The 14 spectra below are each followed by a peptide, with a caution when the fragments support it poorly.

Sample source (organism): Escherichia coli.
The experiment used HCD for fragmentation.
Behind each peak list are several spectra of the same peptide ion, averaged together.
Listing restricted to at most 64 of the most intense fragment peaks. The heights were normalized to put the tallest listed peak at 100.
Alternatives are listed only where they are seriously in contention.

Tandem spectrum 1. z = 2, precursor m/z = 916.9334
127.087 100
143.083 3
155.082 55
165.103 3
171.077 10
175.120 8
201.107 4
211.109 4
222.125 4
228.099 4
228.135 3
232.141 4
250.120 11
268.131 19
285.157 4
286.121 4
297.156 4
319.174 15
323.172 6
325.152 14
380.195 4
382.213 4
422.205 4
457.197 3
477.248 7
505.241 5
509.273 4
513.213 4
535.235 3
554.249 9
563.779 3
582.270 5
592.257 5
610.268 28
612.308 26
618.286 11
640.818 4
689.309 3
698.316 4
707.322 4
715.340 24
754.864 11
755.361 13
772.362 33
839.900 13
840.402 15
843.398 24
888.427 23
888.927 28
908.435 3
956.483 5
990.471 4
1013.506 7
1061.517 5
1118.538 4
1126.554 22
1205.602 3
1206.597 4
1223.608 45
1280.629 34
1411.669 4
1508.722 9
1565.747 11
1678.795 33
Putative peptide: GPP[Oxidation]GPMGPPGLAGPP[Dioxidation]GESGR
Confidence: near certain
Close rivals: none close
Formula: C77H121N23O27S
Bond coverage: 12 of 19
Fragment matches:
- a2, 127.087
- int(P[Oxidation]G-CO), 143.083
- b2, 155.082
- int(P[Oxidation]G), 171.077
- y1, 175.120
- int(PP[Oxidation]), 211.109
- y2, 232.141
- b3-H2O, 250.120
- b3, 268.131
- int(GPM), 286.121
- a4, 297.156
- y3, 319.174
- b4, 325.152
- b5, 422.205
- y5, 505.241
- b6-H2O, 535.235
- y12²⁺, 563.779
- a7, 582.270
- b7-H2O, 592.257
- b7, 610.268
- y13²⁺, 612.308
- y14²⁺, 640.818
- b8-H2O, 689.309
- b8, 707.322
- y16²⁺, 754.864
- y16²⁺ iso1, 755.361
- y18²⁺, 839.900
- y18²⁺ iso1, 840.402
- y19²⁺, 888.427
- y19²⁺ iso1, 888.927
- y12, 1126.554
- y13-H2O, 1205.602
- y13-H2O iso1, 1206.597
- y13, 1223.608
- y14, 1280.629
- y15, 1411.669
- y16, 1508.722
- y17, 1565.747
- y18, 1678.795

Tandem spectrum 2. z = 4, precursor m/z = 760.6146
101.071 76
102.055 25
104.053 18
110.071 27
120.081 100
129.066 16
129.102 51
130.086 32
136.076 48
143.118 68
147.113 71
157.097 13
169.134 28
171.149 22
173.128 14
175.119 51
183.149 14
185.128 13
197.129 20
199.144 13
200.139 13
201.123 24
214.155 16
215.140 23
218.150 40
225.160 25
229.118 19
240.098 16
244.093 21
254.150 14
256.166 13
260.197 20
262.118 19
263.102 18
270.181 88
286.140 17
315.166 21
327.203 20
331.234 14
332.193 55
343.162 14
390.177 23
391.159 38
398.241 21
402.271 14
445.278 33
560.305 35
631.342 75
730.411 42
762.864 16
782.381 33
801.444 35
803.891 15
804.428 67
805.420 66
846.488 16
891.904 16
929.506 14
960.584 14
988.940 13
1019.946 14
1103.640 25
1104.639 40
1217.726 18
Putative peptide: VVGAM[Oxidation]SGPVAQYGDQEFTGAEQAVADINAK
Confidence: very likely
Close rivals: none close
Formula: C130H203N35O47S
Bond coverage: 13 of 29
Taxon: Escherichia coli
Fragment matches:
- immonium Q, 101.071
- immonium E, 102.055
- immonium M, 104.053
- immonium F, 120.081
- y1-H2O, 129.102
- y1-NH3, 130.086
- immonium Y, 136.076
- y1, 147.113
- a2, 171.149
- b2, 199.144
- y2-H2O, 200.139
- y2-NH3, 201.123
- y2, 218.150
- int(GPV), 254.150
- b3, 256.166
- int(VAD), 286.140
- y3-NH3, 315.166
- b4, 327.203
- y3, 332.193
- int(DIN), 343.162
- y4, 445.278
- y5, 560.305
- y6, 631.342
- y7, 730.411
- y15²⁺, 782.381
- y8, 801.444
- y9, 929.506

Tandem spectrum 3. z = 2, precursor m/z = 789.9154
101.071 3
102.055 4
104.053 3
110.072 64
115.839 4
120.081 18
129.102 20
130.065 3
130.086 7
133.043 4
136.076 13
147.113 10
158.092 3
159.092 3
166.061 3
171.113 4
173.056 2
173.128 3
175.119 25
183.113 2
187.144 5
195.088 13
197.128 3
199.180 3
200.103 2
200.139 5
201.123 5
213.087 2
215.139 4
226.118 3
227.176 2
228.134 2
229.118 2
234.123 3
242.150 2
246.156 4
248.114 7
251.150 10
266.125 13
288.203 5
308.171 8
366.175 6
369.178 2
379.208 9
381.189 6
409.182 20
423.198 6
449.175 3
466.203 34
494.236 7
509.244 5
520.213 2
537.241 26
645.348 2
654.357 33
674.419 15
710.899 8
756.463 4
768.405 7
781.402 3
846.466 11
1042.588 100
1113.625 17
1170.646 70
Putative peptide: [Carbamyl]-DIHGAPVGDTLTLAR
Confidence: near certain
Close rivals: none close
Formula: C67H111N21O23
Bond coverage: 9 of 14
Taxon: Escherichia coli
Fragment matches:
- immonium H, 110.072
- y1-NH3, 158.092
- int(GD), 173.056
- y1, 175.119
- int(TL-CO), 187.144
- int(HG), 195.088
- int(PV), 197.128
- int(TL), 215.139
- int(GAP), 226.118
- y2, 246.156
- int(IH), 251.150
- int(HGA), 266.125
- int(IHG), 308.171
- int(PVGD), 369.178
- int(IHGA), 379.208
- a3, 381.189
- b3, 409.182
- b4, 466.203
- a5, 509.244
- b5, 537.241
- y13-H2O²⁺, 645.348
- y13²⁺, 654.357
- y6, 674.419
- y14²⁺, 710.899
- p-NH3²⁺, 781.402
- y8, 846.466
- y10, 1042.588
- y11, 1113.625
- y12, 1170.646

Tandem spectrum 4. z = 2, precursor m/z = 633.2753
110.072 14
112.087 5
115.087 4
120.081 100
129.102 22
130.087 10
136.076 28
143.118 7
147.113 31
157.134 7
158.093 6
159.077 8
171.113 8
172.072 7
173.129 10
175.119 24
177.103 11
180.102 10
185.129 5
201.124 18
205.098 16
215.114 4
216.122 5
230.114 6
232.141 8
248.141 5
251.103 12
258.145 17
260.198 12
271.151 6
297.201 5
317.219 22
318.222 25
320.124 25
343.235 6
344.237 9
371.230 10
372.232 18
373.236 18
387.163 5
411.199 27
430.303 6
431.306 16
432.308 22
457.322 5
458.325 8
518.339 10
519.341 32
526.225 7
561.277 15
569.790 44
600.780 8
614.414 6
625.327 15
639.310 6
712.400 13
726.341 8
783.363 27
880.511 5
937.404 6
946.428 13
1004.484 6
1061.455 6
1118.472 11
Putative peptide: FGDYGSIDY[Oxidation]GR
Confidence: near certain
Close rivals: none close
Formula: C56H76N14O20
Bond coverage: 10 of 10
Taxon: Escherichia coli
Fragment matches:
- immonium R-NH3, 112.087
- immonium F, 120.081
- immonium Y, 136.076
- y1-NH3, 158.093
- y1, 175.119
- a2, 177.103
- b2, 205.098
- y2-NH3, 215.114
- y2, 232.141
- int(GSI), 258.145
- b3, 320.124
- y3, 411.199
- y4, 526.225
- y5, 639.310
- y6, 726.341
- y7, 783.363
- y8, 946.428
- y9, 1061.455
- y10, 1118.472

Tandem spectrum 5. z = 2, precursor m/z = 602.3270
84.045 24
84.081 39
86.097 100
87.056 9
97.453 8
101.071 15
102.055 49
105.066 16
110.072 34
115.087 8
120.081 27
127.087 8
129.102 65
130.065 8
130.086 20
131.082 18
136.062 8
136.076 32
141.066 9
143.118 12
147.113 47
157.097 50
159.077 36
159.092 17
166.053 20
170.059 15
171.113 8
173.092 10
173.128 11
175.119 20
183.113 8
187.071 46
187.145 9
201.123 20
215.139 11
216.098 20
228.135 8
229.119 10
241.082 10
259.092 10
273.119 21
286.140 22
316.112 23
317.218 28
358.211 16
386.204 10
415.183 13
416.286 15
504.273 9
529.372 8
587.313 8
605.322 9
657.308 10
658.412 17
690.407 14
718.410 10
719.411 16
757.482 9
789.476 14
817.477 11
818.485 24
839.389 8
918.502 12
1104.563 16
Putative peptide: VGEEV[Dioxidation]EIVGIK
Confidence: near certain
Close rivals: none close
Formula: C52H90N12O20
Bond coverage: 8 of 10
Fragment matches:
- immonium E-H2O, 84.045
- immonium K-NH3, 84.081
- immonium L/I, 86.097
- immonium E, 102.055
- a2, 129.102
- y1-NH3, 130.086
- y1, 147.113
- b2, 157.097
- b3, 286.140
- int(GEE), 316.112
- y3, 317.218
- b4, 415.183
- y4, 416.286
- y5, 529.372
- y6, 658.412
- y7, 789.476

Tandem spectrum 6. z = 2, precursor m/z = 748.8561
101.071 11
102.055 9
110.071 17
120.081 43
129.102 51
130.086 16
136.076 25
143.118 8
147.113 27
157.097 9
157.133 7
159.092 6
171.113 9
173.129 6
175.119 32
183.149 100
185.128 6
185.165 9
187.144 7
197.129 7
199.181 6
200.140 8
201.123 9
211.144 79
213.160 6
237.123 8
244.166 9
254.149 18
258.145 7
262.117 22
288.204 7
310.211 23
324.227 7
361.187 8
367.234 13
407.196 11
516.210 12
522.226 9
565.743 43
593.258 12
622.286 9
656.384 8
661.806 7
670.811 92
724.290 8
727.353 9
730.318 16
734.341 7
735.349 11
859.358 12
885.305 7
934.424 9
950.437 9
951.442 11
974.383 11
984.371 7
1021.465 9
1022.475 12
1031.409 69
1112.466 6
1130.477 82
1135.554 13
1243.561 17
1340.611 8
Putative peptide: [Carbamyl]-IPIVGDEHADMEK
Confidence: near certain
Close rivals: none close
Formula: C63H101N17O23S
Bond coverage: 11 of 12
Taxon: Escherichia coli
Fragment matches:
- immonium E, 102.055
- immonium H, 110.071
- a1, 129.102
- y1-NH3, 130.086
- y1, 147.113
- b1, 157.097
- int(PI-CO), 183.149
- int(IV-CO), 185.165
- int(PI), 211.144
- int(IV), 213.160
- b2, 254.149
- y2-H2O, 258.145
- int(PIV), 310.211
- b3, 367.234
- y3, 407.196
- y9²⁺, 516.210
- y4, 522.226
- y10²⁺, 565.743
- y5, 593.258
- y11²⁺, 622.286
- y12-H2O²⁺, 661.806
- y12²⁺, 670.811
- y6, 730.318
- y7, 859.358
- y8, 974.383
- y9, 1031.409
- y10-H2O, 1112.466
- y10, 1130.477
- y11, 1243.561
- y12, 1340.611

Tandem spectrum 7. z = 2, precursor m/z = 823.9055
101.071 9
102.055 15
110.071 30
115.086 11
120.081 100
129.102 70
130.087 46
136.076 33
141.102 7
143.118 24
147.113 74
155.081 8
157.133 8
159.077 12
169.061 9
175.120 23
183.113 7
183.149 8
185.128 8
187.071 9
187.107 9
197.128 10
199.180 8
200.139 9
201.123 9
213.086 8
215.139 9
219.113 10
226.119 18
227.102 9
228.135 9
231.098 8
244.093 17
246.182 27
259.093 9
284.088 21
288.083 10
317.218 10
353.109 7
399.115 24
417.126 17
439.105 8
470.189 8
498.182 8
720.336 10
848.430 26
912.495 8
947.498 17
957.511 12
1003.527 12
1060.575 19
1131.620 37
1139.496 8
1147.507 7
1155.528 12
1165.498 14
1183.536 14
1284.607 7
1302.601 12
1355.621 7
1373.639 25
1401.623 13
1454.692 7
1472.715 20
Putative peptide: EGDDVALVGFGTFAVK and a sodium ion in place of a proton (+21.982 Da), position not fixed by the fragments
Confidence: very likely
Close rivals: none close
Taxon: Escherichia coli
Fragment matches:
- a1, 102.055
- immonium F, 120.081
- a2, 159.077
- b2-H2O, 169.061
- b2, 187.071
- b3-H2O, 284.088
- int(GDD), 288.083
- b4-H2O, 399.115
- b4, 417.126
- b5-H2O, 498.182
- y8, 848.430
- y9, 947.498
- y10, 1060.575
- y11, 1131.620

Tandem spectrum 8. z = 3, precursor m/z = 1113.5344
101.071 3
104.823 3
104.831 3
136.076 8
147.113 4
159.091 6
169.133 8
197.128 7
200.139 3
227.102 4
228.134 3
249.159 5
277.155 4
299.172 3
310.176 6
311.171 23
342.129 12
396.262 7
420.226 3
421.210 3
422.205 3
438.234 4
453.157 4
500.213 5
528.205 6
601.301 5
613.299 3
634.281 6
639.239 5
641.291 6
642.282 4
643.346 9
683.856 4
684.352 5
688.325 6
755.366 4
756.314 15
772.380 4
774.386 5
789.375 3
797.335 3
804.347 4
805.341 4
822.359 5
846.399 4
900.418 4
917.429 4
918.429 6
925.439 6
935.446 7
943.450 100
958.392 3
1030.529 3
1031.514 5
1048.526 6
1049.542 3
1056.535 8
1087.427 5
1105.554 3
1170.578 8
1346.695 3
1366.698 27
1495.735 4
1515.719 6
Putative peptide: SNSALLGLQPEDWLDM[Oxidation]ADPVNIPGTSYQYK
Confidence: likely
Close rivals: SNSALLGLQPEDW[Oxidation]LDMADPVNIPGTSYQYK (long shot)
Positional isomers that this scan does not fully resolve.
Fragment matches (best match):
- immonium Q, 101.071
- immonium Y, 136.076
- y1, 147.113
- immonium W, 159.091
- int(PV-CO), 169.133
- int(PV), 197.128
- int(NI-CO), 200.139
- int(PE), 227.102
- int(NI), 228.134
- int(GLQ), 299.172
- y2, 310.176
- int(PVN), 311.171
- int(PED), 342.129
- y3-H2O, 420.226
- y3-NH3, 421.210
- y3, 438.234
- int(PEDW), 528.205
- y4, 601.301
- int(PGTSYQ), 634.281
- int(PEDWL), 641.291
- b7, 643.346
- y12²⁺, 683.856
- y12²⁺ iso1, 684.352
- y5, 688.325
- int(PEDWLD), 756.314
- y6, 789.375
- y7, 846.399
- y8-H2O, 925.439
- y8, 943.450
- y9, 1056.535
- y10, 1170.578
- y12, 1366.698

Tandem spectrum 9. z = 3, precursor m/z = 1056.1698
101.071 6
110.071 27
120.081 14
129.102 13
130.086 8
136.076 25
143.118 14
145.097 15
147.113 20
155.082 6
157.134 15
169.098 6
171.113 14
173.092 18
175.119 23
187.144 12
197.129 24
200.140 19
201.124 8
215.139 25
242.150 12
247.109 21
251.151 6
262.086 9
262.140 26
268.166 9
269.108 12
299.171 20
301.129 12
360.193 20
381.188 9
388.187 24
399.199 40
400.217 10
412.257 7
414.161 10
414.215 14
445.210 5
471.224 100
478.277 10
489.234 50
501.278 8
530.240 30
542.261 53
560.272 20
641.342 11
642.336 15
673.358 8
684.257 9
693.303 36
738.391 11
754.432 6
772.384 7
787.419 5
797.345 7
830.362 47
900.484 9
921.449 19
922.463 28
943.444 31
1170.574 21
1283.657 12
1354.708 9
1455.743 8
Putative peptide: M[Oxidation]DHFM[Oxidation]DWLAKQYITALNIIHYMHDK
Confidence: toss-up
Close rivals: MDHFM[Oxidation]DW[Oxidation]LAKQYITALNIIHYMHDK (long shot); M[Oxidation]DHFMDW[Oxidation]LAKQYITALNIIHYMHDK (long shot)
Positional isomers that this scan does not fully resolve.
Taxon: Escherichia coli
Fragment matches (best match):
- immonium Q, 101.071
- immonium H, 110.071
- immonium F, 120.081
- y1-H2O, 129.102
- y1-NH3, 130.086
- immonium Y, 136.076
- y1, 147.113
- y2, 262.140
- int(ALN), 299.171
- y3-H2O, 381.188
- y3, 399.199
- int(TALN), 400.217
- int(ALNI), 412.257
- int(IHY), 414.215
- int(NIIH), 478.277
- y4, 530.240
- y10²⁺, 642.336
- y5, 693.303
- y6, 830.362
- y7, 943.444
- y9, 1170.574
- y10, 1283.657
- y12, 1455.743

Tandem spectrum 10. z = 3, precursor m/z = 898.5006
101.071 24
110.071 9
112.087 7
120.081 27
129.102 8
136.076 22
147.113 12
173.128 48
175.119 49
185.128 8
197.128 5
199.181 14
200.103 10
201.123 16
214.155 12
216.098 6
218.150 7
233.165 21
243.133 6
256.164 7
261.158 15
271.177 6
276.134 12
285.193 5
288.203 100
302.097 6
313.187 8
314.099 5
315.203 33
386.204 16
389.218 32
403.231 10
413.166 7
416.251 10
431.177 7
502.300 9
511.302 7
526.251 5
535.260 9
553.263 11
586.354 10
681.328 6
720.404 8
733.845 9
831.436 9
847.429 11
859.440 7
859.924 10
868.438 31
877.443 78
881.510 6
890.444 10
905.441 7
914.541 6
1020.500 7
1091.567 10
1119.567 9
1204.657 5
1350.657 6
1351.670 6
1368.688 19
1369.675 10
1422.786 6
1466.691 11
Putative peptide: LFQLIIEDSVLTQQALLQ[Deamidated]QHLNK
Confidence: toss-up
Close rivals: LFQLIIEDSVLTQQALLQQ[Deamidated]HLNK (long shot); LFQLIIEDSVLTQ[Deamidated]QALLQQHLNK (long shot); LFQLIIEDSVLTQQ[Deamidated]ALLQQHLNK (long shot)
Positional isomers that this scan does not fully resolve.
Taxon: Escherichia coli
Fragment matches (best match):
- immonium Q, 101.071
- immonium H, 110.071
- immonium F, 120.081
- y1-H2O, 129.102
- y1, 147.113
- a2, 233.165
- b2, 261.158
- b3, 389.218
- b4, 502.300
- y4, 511.302
- y7, 881.510
- y12, 1422.786

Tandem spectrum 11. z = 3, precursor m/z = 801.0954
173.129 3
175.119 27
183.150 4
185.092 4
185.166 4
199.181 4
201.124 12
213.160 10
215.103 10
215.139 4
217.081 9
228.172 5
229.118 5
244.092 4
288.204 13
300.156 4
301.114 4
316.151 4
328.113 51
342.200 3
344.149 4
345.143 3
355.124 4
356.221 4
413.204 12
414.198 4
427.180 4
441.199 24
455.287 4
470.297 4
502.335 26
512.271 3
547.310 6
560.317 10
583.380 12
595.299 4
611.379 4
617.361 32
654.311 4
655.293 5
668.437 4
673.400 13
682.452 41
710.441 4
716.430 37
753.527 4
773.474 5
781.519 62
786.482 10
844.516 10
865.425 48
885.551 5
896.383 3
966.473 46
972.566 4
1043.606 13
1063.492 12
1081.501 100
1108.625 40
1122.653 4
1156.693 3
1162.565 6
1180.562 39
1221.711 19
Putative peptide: VKIEIVVPDDIVDTC[Methylthio]VDTIIR
Confidence: near certain
Close rivals: none close
Formula: C105H181N25O34S2
Bond coverage: 15 of 20
Taxon: Escherichia coli
Fragment matches:
- y1, 175.119
- int(IV-CO), 185.166
- int(DI-CO), 201.124
- int(IV), 213.160
- int(VD), 215.103
- int(TI), 215.139
- int(DT), 217.081
- b2, 228.172
- int(DI), 229.118
- y2, 288.204
- int(VDT), 316.151
- int(PDD), 328.113
- int(EIV), 342.200
- int(DDI), 344.149
- int(IEI), 356.221
- int(VPDD), 427.180
- int(PDDI), 441.199
- int(IEIV), 455.287
- b4, 470.297
- y4, 502.335
- b5, 583.380
- y5, 617.361
- int(PDDIVD), 655.293
- b6, 682.452
- y6, 716.430
- a7, 753.527
- b7, 781.519
- y7, 865.425
- y8, 966.473
- y9-H2O, 1063.492
- y9, 1081.501
- b10, 1108.625
- y10-H2O, 1162.565
- y10, 1180.562
- b11, 1221.711

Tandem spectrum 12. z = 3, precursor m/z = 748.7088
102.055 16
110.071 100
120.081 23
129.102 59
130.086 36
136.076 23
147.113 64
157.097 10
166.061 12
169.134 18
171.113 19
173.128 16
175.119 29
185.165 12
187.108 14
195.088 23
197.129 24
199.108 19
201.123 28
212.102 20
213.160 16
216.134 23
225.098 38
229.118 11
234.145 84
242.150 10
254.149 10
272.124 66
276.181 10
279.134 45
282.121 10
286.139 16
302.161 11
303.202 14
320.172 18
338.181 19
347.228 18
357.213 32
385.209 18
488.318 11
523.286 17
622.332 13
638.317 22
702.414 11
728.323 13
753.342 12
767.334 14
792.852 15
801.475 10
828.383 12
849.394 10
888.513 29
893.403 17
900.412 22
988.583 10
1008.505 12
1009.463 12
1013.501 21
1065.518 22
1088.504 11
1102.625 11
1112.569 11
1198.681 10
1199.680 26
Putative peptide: ISHGQVDLSELGPNADELLSK, carrying a sodium ion in place of a proton (+21.982 Da) at an undetermined site
Confidence: very likely
Close rivals: none close
Taxon: Escherichia coli
Fragment matches:
- immonium E, 102.055
- immonium H, 110.071
- y1-H2O, 129.102
- y1-NH3, 130.086
- y1, 147.113
- a2, 173.128
- b2, 201.123
- y2-H2O, 216.134
- y2, 234.145
- int(SHG), 282.121
- b3-H2O, 320.172
- b3, 338.181
- y3, 347.228
- b6, 622.332
- b16²⁺, 828.383
- y9, 1008.505
- y19-H2O²⁺, 1013.501
- y10, 1065.518

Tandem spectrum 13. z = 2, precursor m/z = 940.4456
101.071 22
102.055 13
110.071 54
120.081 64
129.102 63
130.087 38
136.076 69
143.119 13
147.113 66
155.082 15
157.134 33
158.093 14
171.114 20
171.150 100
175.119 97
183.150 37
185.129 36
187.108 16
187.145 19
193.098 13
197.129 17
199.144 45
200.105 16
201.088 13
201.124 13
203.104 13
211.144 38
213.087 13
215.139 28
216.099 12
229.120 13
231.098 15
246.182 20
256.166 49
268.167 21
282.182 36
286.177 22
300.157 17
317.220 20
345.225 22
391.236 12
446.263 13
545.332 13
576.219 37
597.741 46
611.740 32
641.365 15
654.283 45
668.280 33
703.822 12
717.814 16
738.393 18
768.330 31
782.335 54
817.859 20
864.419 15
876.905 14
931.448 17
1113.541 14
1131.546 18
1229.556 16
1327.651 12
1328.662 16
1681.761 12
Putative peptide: VVGYSQDYSNAIVEAVK, carrying a potassium ion in place of a proton (+37.956 Da) at an undetermined site
Confidence: very likely
Close rivals: none close
Taxon: Escherichia coli
Fragment matches:
- immonium Q, 101.071
- y1-H2O, 129.102
- y1-NH3, 130.087
- immonium Y, 136.076
- y1, 147.113
- a2, 171.150
- b2, 199.144
- y2, 246.182
- b3, 256.166
- y3, 317.220
- y8-NH3, 864.419
- p-H2O²⁺, 931.448
- y10-H2O, 1113.541
- y10, 1131.546
- y11-NH3, 1229.556
- y15, 1681.761

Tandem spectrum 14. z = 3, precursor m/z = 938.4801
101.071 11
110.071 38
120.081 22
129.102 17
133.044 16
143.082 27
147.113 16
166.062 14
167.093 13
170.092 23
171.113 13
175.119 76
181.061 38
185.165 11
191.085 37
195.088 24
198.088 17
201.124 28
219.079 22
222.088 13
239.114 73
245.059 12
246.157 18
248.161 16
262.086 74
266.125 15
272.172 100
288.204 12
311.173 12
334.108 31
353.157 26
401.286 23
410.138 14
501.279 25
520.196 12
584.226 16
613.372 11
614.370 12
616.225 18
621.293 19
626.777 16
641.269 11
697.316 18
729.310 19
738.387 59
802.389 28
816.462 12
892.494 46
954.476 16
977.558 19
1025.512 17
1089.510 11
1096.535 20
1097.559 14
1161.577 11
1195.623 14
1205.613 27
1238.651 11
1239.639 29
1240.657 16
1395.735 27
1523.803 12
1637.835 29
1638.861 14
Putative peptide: IFTEYRKTHNQGVF[Deamidated]DVYTPDILR
Confidence: very likely
Close rivals: none close
Formula: C129H193N33O38
Bond coverage: 9 of 22
Taxon: Escherichia coli
Fragment matches:
- immonium Q, 101.071
- immonium H, 110.071
- immonium F, 120.081
- y1, 175.119
- y2, 288.204
- int(THN), 353.157
- y3, 401.286
- y5, 613.372
- b12²⁺, 738.387
- y10, 1239.639
- y10 iso1, 1240.657
- y12, 1395.735
- y13, 1523.803
- y14, 1637.835
- y14 iso1, 1638.861